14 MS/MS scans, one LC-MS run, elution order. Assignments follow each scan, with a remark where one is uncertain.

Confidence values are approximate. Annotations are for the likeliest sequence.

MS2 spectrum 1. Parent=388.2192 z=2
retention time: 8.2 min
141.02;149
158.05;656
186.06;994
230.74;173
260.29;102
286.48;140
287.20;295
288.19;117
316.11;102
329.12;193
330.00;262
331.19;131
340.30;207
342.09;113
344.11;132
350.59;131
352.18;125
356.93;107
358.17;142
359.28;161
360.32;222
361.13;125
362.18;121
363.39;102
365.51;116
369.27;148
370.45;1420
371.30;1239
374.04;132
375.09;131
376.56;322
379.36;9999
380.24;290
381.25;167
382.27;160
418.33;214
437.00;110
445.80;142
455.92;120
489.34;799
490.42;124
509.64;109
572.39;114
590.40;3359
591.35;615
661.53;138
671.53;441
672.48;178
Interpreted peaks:
418.33 → y4
489.34 → y5
590.40 → y6
186.06 → b2
287.20 → b3
340.30 → b4-H2O
158.05 → a2
379.36 → parent-H2O²⁺
490.42 → y5 iso1
591.35 → y6 iso1
Top candidate: NATAGTLK
Chance of being right: 90%

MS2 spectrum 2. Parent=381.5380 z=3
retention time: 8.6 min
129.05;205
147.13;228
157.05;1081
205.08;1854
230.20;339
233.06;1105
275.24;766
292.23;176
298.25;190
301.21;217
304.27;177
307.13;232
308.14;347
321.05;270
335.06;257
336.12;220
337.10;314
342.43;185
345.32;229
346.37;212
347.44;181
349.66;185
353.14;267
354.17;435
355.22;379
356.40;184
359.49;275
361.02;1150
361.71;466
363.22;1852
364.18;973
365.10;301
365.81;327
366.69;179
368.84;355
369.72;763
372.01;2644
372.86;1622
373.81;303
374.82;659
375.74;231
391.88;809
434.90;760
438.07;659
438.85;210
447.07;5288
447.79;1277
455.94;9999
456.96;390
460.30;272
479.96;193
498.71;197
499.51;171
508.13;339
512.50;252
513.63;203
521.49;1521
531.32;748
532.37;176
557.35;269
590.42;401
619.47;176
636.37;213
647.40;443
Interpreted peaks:
147.13 → y1
275.24 → y2
391.88 → y7²⁺
455.94 → y8²⁺
521.49 → y9²⁺
233.06 → b2
361.02 → b3
205.08 → a2
447.07 → y8-H2O²⁺ or y8-NH3²⁺
Top candidate: TMQALAHDKK
Chance of being right: 55%

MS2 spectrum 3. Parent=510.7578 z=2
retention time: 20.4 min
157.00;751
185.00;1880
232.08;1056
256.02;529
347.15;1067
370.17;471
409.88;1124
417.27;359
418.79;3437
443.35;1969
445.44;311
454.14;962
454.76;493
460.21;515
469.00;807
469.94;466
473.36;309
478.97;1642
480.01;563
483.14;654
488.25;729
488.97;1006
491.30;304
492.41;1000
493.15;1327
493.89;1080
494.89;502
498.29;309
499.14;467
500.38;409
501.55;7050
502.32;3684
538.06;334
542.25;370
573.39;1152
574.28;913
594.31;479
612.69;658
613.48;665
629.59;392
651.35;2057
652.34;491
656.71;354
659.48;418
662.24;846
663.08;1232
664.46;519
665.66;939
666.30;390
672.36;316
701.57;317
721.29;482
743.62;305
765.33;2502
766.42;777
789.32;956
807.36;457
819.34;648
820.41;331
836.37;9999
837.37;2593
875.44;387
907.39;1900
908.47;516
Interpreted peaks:
594.31 → y5
651.35 → y6
765.33 → y7
836.37 → y8
418.79 → y8²⁺
907.39 → y9
454.14 → y9²⁺
185.00 → b2
370.17 → b4
542.25 → b6
819.34 → y8-NH3
409.88 → y8-H2O²⁺
672.36 → b7-NH3
501.55 → parent-H2O²⁺
652.34 → y6 iso1
766.42 → y7 iso1
820.41 → y8-NH3 iso1
837.37 → y8 iso1
908.47 → y9 iso1
Top candidate: IAANGDFANK
Chance of being right: 90%

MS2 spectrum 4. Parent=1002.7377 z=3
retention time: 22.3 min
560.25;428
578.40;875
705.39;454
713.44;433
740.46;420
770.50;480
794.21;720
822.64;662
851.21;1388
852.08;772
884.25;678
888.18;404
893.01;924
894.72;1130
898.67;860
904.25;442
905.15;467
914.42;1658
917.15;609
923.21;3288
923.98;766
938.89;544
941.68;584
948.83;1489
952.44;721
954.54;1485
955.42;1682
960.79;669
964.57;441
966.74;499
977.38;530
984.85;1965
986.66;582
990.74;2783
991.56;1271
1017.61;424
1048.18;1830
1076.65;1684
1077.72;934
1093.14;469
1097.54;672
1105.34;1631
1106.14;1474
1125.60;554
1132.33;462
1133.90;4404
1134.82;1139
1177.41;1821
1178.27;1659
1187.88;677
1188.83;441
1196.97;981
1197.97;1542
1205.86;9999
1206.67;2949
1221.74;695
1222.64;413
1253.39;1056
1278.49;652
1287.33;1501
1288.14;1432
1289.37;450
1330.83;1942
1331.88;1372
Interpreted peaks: no ion series assigned
Top candidate: unidentified

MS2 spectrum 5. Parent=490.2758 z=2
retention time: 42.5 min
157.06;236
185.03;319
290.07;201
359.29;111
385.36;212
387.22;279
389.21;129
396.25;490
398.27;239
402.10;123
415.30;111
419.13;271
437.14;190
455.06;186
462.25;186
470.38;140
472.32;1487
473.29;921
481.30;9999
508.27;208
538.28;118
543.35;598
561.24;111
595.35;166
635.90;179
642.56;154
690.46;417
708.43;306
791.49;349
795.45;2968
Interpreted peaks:
708.43 → y6
795.45 → y7
398.27 → y7²⁺
185.03 → b2
690.46 → y6-H2O
157.06 → a2
481.30 → parent-H2O²⁺
Top candidate: ALSGLDIYK
Chance of being right: 55%

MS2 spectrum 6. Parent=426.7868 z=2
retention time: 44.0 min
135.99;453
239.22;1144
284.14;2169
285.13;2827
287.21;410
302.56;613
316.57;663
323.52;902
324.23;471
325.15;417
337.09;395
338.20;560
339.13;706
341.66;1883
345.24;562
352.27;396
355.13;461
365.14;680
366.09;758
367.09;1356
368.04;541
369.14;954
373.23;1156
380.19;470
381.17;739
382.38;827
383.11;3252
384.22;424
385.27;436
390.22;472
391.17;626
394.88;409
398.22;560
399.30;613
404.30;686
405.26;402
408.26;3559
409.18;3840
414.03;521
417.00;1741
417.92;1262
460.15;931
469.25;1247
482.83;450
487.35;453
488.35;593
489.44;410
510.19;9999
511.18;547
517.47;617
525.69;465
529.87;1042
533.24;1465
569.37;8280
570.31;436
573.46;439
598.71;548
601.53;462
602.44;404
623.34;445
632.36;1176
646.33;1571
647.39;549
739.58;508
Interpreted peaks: no ion series assigned
Top candidate: no reliable match

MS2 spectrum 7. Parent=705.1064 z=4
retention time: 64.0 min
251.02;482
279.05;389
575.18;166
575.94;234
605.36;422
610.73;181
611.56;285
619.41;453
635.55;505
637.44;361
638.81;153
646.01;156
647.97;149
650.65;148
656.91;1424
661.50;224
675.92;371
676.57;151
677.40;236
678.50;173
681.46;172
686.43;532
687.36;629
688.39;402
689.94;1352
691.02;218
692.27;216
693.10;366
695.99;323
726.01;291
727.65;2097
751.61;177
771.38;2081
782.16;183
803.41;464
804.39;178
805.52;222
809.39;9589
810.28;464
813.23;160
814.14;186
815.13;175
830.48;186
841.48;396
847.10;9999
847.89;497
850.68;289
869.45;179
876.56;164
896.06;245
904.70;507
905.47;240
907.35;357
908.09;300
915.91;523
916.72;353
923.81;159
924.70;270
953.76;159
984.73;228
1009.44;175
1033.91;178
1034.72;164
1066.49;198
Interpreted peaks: no ion series assigned
Top candidate: not identified

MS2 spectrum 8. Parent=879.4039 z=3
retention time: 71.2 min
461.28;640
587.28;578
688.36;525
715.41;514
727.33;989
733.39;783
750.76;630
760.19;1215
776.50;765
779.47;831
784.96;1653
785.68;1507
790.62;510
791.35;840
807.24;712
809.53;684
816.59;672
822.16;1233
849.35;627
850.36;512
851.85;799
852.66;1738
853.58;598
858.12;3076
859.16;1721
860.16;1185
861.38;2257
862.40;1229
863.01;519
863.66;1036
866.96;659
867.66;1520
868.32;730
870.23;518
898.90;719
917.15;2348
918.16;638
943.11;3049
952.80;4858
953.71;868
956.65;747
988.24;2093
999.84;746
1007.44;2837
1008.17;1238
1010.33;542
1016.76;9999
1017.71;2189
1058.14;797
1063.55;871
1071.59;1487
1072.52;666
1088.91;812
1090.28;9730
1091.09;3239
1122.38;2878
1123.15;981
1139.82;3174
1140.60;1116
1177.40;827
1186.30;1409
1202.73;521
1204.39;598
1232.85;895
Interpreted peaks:
461.28 → y5
917.15 → y17²⁺
952.80 → y18²⁺
988.24 → y19²⁺
1016.76 → y20²⁺
1090.28 → y21²⁺
1139.82 → y22²⁺
760.19 → y22³⁺
1204.39 → y23²⁺
1232.85 → y24²⁺
822.16 → y24³⁺
733.39 → b8
866.96 → b17²⁺
1088.91 → b21²⁺
688.36 → y7-NH3
587.28 → b6-H2O
858.12 → b17-H2O²⁺
Top candidate: ATGEVM[+15.9949]GAADTFEAAFFKAEDAAGSR
Chance of being right: 90%

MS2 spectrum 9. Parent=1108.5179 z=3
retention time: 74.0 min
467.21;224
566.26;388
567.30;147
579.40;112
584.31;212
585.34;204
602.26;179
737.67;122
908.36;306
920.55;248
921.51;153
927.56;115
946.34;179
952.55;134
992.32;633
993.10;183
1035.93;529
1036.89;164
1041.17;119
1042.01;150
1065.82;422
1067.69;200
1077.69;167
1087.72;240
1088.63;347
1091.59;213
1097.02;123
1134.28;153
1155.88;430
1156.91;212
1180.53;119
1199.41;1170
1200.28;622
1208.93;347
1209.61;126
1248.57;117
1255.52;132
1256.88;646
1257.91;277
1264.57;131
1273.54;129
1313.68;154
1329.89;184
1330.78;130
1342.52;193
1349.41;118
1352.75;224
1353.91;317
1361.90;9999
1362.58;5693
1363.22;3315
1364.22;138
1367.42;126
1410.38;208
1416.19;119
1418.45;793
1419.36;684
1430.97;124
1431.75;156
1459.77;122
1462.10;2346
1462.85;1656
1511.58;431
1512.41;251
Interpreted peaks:
920.55 → y7
1155.88 → y18²⁺
1199.41 → y19²⁺
1256.88 → y20²⁺
1361.90 → y22²⁺
908.36 → y22³⁺
1418.45 → y23²⁺
1462.10 → y24²⁺
1352.75 → y22-H2O²⁺
584.31 → b6-H2O
921.51 → y7 iso1
Top candidate: SNTVSLPLDSPSWVTDEEWM[+15.9949]IPEDEFRK
Chance of being right: 90%

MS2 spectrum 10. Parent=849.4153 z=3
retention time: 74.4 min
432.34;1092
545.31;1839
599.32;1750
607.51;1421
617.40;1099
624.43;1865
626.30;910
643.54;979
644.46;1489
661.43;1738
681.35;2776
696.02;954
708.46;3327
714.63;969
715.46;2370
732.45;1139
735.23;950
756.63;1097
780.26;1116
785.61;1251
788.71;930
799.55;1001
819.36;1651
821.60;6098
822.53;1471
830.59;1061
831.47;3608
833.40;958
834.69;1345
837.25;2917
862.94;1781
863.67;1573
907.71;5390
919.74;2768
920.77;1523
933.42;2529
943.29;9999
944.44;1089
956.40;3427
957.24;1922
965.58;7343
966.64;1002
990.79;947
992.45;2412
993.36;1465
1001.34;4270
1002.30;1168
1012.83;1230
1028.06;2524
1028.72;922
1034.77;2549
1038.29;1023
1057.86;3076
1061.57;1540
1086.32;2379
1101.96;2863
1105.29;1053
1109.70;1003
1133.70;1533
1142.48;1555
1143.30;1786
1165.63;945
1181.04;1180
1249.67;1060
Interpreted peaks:
624.43 → y6
681.35 → y7
780.26 → y8
965.58 → y19²⁺
1165.63 → y23²⁺
617.40 → b6
933.42 → b18²⁺
990.79 → b20²⁺
1061.57 → b22²⁺
1105.29 → b23²⁺
833.40 → y9-H2O
992.45 → y11-NH3
599.32 → b6-H2O
696.02 → y14²⁺ or b13²⁺
993.36 → y11-NH3 iso1
Top candidate: SEISSIPQAGWYAFTGAVGGAASYR
Chance of being right: 90%

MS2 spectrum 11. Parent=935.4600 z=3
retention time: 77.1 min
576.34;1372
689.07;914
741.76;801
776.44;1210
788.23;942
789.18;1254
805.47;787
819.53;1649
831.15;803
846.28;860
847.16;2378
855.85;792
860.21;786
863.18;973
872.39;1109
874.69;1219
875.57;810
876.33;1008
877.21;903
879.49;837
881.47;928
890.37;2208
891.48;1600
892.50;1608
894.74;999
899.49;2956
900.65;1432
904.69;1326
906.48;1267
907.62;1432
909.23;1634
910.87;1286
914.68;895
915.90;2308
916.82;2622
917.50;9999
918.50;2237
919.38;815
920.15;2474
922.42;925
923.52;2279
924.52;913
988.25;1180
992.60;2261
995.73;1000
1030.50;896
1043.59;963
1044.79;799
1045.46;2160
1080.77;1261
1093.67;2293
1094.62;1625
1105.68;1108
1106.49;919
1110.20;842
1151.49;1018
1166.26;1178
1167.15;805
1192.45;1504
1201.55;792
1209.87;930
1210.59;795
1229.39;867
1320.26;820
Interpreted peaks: no ion series assigned
Top candidate: no peptide assigned

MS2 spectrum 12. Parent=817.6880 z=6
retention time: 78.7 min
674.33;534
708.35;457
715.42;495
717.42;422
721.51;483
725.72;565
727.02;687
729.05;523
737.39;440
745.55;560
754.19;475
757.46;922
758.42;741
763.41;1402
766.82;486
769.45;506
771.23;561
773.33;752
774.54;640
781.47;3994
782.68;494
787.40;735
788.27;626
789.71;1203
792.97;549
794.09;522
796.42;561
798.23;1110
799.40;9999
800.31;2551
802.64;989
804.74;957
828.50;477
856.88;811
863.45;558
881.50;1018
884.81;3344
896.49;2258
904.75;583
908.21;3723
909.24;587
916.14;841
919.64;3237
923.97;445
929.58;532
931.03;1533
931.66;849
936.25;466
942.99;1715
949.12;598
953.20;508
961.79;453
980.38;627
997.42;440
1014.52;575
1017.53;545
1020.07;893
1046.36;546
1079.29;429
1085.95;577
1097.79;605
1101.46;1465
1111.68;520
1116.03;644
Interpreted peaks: no ion series assigned
Top candidate: none found

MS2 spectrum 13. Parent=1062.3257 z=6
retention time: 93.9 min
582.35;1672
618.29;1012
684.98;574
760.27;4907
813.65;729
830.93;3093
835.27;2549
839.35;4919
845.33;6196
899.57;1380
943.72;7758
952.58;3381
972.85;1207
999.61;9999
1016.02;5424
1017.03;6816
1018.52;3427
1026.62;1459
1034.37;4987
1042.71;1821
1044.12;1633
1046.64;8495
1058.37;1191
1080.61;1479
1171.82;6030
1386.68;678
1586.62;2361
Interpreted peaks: no ion series assigned
Top candidate: no reliable match

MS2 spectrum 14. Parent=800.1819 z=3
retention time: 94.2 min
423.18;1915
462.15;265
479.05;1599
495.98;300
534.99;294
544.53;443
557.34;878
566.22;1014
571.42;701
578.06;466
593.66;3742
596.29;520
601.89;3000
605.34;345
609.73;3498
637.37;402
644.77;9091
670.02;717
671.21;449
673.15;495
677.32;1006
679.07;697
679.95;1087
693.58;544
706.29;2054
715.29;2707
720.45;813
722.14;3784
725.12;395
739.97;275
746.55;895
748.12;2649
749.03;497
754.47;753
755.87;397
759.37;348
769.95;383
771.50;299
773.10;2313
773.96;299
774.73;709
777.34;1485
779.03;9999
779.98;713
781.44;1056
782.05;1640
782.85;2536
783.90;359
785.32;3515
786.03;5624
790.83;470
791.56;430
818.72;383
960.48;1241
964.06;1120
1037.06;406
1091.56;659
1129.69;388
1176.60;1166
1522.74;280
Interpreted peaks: no ion series assigned
Top candidate: unassigned

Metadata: Metaproteomics of a methanogenic limonene-degrading enrichment culture containing Methanosaeta and the Omnitrophica (OP3) epibiont Candidatus Velamenicoccus archaeovorus, to study its predatory metabolism. Two replicate cultures were split by differential centrifugation into three cell fractions (10kS cells, 100S aggregates, 100S cells), each separated by SDS-PAGE into 10 gel slices. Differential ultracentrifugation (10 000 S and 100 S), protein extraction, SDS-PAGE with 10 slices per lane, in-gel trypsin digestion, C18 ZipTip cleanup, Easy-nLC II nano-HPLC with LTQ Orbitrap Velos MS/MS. Recorded for this sample: run type: fraction series; organism: Methanosaeta and Candidatus Velamenicoccus archaeovorus (enrichment culture); material: cells; medium: methanogenic medium with limonene as carbon source; extract: 10 000 S pellet (10kS cells); fraction: gel slice 01. Proteolysis was carried out with trypsin. Fragmentation by CID; spectra measured on LTQ Orbitrap Velos. Fragments were measured at unit resolution, so match them within 0.5 m/z.